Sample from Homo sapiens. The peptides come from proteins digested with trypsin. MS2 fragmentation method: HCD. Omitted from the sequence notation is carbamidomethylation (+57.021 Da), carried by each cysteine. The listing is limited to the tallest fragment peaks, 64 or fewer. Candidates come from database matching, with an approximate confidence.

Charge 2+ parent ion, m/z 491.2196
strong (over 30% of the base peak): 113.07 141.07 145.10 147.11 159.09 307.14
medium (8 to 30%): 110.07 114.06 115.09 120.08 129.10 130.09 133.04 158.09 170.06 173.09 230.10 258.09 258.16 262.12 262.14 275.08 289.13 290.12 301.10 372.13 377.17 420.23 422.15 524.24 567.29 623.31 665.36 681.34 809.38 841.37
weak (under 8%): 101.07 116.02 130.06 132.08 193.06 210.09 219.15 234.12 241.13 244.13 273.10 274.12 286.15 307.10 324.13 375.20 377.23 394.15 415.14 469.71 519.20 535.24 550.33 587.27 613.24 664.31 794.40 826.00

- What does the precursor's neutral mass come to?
  It is 980.425 Da, since (m/z − 1.00728) × 2 gives that value.

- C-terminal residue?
  K = lysine.

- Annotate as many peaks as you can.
  147.11 (y1) | 307.14 (y2) | 420.23 (y3) | 567.29 (y4) | 681.34 (y5) | 841.37 (y6) | 141.07 (b1) | 301.10 (b2) | 415.14 (b3) | 129.10 (y1-H2O) | 130.09 (y1-NH3) | 289.13 (y2-H2O) | 290.12 (y2-NH3) | 664.31 (y5-NH3) | 113.07 (a1) | 273.10 (a2) | 234.12 (internal NF-CO) | 262.12 (internal NF) | 274.12 (internal IC) | 275.08 (internal CN) | 375.20 (internal NFI) | 422.15 (internal CNF) | 535.24 (internal CNFI) | 120.08 (imm(F)) | 133.04 (imm(C(cam)))

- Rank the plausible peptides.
  [Carbamyl]-PCNFICK (99%)

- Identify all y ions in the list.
  y1, y2, y3, y4, y5 and y6.

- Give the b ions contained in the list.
  b1, b2 and b3.

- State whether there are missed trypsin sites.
  Count: 0.

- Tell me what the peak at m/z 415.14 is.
  The peak at m/z 415.14 is b3: the first 3 residues (PCN), charge 1+.